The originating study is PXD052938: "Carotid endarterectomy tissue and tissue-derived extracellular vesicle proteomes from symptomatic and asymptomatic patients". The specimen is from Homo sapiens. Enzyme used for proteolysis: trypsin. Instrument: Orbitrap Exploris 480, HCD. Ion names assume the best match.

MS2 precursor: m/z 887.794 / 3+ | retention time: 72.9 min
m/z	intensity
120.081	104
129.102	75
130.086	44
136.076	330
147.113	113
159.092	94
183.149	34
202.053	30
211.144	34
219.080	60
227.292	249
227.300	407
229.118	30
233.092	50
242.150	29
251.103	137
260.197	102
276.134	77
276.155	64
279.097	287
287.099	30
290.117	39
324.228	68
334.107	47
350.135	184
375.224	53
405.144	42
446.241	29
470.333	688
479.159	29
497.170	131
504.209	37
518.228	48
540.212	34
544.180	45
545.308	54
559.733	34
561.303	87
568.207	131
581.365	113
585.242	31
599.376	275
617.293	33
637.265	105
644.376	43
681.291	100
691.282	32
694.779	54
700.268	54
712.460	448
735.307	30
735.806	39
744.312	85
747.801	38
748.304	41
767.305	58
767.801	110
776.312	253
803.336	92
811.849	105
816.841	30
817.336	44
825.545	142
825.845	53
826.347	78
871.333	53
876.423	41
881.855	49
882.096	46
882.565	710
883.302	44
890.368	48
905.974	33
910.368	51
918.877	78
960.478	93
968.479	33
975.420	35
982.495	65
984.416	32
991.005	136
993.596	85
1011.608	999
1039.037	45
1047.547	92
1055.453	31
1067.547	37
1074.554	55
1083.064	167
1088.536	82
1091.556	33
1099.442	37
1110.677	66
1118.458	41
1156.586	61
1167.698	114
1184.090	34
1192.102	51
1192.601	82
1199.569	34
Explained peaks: {"120.081": "imm(F)", "129.102": "y1-H2O", "130.086": "y1-NH3", "147.113": "y1", "159.092": "imm(W)", "276.155": "y2", "375.224": "y3", "446.241": "b4", "545.308": "b5", "561.303": "y4", "644.376": "b6", "960.478": "y8", "1088.536": "y9", "1091.556": "b11", "1199.569": "y10-NH3"}
Proposed sequence: GLFQVVSGGM[Oxidation]VLQLQQGDQVWVEK
Match confidence: 0.90
Lower-ranked matches: n/a
Theoretical neutral mass: 2660.3632 Da | Bond coverage: 10 of 23 | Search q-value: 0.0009 | From protein: Complement C1q subcomponent subunit A (C1QA, P02745) | Position in protein: 196-219 | Residues whose order the peaks leave open: G1-Q4, S7-V11, L12-Q15, G17-V20
Probably mixed in: YDAM[Oxidation]ALGNHEFDNGVEGLIEPLLK/3 at m/z 887.77, with y2 260.197, b2 279.097, b3 350.135, y4 470.333, b4 497.170, b5 568.207, y5 599.376, b6 681.291, y6 712.460, y7 825.545, y8 882.565, y9 1011.608, y10 1110.677, b10 1118.458, y11 1167.698